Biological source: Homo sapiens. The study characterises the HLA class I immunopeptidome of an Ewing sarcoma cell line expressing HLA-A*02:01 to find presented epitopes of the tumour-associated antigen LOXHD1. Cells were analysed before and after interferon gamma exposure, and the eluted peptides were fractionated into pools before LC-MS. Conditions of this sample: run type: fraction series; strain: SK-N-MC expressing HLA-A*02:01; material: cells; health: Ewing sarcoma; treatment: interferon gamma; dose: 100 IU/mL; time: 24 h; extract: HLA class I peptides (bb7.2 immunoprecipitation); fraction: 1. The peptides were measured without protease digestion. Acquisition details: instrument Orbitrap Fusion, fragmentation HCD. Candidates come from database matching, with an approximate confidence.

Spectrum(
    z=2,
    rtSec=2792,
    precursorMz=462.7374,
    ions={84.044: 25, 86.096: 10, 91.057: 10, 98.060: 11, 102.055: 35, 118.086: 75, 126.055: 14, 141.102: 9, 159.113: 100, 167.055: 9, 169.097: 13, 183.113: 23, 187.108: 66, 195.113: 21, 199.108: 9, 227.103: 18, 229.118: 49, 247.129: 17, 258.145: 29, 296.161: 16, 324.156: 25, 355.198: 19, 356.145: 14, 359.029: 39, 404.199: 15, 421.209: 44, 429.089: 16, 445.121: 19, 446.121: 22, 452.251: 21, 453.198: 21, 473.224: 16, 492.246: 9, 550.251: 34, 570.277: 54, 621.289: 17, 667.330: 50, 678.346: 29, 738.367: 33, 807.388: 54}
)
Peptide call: SVAPPPEEV
Est. probability: 0.99
Calculated monoisotopic mass: 923.4600 Da
Intensity explained: 78%
Protein: Migration and invasion enhancer 1 (MIEN1, Q9BRT3)
Protein positions: 9-17
Taxon: Homo sapiens
Fragment annotation:
- a2, 159.11
- y1, 118.09
- b2, 187.11
- y5, 570.28
- b8, 807.39
- y6, 667.33
- y2-H2O, 229.12
- internal PPPE, 421.21
- Imm-E, 102.06
- internal PPPEE, 550.25
- y7, 738.37
- b7, 678.35
- b3, 258.15
- Imm-E-H2O, 84.04
- internal PPE, 324.16
- internal PPEE, 453.20
- internal PP, 195.11
- b5, 452.25
- b4, 355.20
- internal PE, 227.10
- y2, 247.13
- y4, 473.22
- internal PEE, 356.15
- b2-H2O, 169.10
- internal PE-CO, 199.11